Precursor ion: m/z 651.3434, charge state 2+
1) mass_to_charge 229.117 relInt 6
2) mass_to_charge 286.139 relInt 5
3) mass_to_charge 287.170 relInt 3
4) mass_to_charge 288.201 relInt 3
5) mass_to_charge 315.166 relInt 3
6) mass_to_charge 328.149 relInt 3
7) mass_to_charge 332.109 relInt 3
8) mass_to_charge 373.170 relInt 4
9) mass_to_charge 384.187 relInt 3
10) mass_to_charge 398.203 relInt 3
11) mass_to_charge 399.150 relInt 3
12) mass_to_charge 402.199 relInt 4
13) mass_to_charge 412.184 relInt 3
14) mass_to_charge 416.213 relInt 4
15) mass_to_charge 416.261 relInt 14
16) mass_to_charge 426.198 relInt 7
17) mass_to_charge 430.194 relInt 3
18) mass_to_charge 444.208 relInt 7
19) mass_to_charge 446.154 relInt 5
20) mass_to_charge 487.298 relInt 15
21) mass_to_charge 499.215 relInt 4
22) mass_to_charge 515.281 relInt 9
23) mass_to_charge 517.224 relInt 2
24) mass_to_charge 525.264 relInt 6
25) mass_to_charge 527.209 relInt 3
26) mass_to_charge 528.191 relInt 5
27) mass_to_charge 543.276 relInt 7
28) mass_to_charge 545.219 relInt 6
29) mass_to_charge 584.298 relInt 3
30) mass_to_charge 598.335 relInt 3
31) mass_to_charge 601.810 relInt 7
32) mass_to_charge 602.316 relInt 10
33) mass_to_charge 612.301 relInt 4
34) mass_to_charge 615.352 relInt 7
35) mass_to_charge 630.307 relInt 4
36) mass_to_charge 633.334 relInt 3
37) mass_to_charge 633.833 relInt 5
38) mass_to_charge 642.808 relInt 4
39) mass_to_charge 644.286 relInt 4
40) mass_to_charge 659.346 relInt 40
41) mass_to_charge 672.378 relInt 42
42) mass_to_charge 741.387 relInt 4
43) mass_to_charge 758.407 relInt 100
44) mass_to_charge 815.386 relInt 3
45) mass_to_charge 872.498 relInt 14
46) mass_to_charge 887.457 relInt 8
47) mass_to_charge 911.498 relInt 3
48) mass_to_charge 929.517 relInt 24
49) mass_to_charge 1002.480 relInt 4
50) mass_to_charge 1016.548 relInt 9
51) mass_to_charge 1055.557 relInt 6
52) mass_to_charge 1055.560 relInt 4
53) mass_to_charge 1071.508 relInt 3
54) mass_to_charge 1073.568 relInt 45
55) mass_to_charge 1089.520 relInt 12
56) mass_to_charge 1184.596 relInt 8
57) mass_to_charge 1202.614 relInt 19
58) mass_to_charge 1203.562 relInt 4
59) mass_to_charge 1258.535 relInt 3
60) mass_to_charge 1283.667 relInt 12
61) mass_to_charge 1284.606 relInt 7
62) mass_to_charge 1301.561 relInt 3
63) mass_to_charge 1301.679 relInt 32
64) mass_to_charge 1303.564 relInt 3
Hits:
  VEGSGLSGQAGAIR [0.99]
Mods: none | Chemical formula: C53H92N18O20 | Theoretical neutral mass: 1300.6735 Da | Share of listed intensity explained: 52% | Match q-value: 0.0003 | Protein's organism: Caulobacter vibrioides | Peptide ends: one end was not made by the enzyme | Order taken from the database: G11-A12, I13-R14
What each peak is: 1073.568: y12, 672.378: y7, 1301.679: p, 929.517: y10, 1202.614: y13, 487.298: y5, 416.261: y4, 872.498: y9, 602.316: a7, 515.281: a6, 1016.548: y11, 1184.596: y13-H2O, 601.810: y13++, 543.276: b6, 615.352: y6, 525.264: b6-H2O, 229.117: b2, 286.139: b3, 612.301: b7-H2O, 402.199: a5, 630.307: b7, 1055.560: y12-H2O, 373.170: b4, 430.194: b5, 315.166: internal GSGL, 412.184: b5-H2O, 598.335: y6-NH3, 288.201: y2, 815.386: b9, 911.498: y10-H2O

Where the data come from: Sample: Caulobacter vibrioides NA1000. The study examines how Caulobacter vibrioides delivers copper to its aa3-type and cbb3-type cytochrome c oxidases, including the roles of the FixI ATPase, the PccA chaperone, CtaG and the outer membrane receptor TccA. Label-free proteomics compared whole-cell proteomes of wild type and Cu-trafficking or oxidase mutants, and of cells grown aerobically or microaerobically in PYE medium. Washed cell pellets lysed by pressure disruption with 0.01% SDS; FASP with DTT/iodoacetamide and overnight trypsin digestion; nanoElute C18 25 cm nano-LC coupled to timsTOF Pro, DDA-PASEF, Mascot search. Recorded for this sample: strain: NA1000; material: whole cells. The enzyme used for digestion was trypsin. Instrument for these spectra: timsTOF Pro.